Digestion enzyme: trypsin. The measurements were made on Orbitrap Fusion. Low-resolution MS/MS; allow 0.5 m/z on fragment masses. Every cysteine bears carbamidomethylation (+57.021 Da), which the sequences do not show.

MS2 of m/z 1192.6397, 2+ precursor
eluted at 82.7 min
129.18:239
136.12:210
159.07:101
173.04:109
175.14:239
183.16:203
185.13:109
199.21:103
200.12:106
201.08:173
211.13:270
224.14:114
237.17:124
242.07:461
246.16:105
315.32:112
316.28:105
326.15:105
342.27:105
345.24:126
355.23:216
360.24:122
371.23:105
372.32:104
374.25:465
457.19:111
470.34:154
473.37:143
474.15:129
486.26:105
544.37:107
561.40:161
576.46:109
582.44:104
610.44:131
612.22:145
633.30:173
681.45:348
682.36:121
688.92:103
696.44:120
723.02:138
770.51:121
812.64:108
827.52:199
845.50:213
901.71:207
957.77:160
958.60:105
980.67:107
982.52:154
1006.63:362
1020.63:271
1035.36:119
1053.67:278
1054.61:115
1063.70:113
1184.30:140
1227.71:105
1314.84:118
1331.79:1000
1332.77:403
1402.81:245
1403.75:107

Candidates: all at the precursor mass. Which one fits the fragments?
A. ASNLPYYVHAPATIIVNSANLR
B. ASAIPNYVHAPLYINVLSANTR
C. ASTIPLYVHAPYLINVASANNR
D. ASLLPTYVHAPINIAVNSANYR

ASTIPLYVHAPYLINVASANNR, labeled C. The matched b and y ions number 3 for A, 5 for B, 16 for C and 11 for D.

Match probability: 98%
Interpreted peaks: 175.14 y1, 561.40 y5, 958.60 y9, 1331.79 y12, 1402.81 y13, 901.71 y16++, 1006.63 y18++, 159.07 b2, 470.34 b5, 982.52 b9, 1053.67 b10, 242.07 b3-H2O, 355.23 b4-H2O, 345.24 a4, 770.51 y14++ or b14++, 827.52 b8-H2O or y8-H2O, 845.50 y8 or b8, 136.12 Y immonium, 1332.77 y12 13C, 1403.75 y13 13C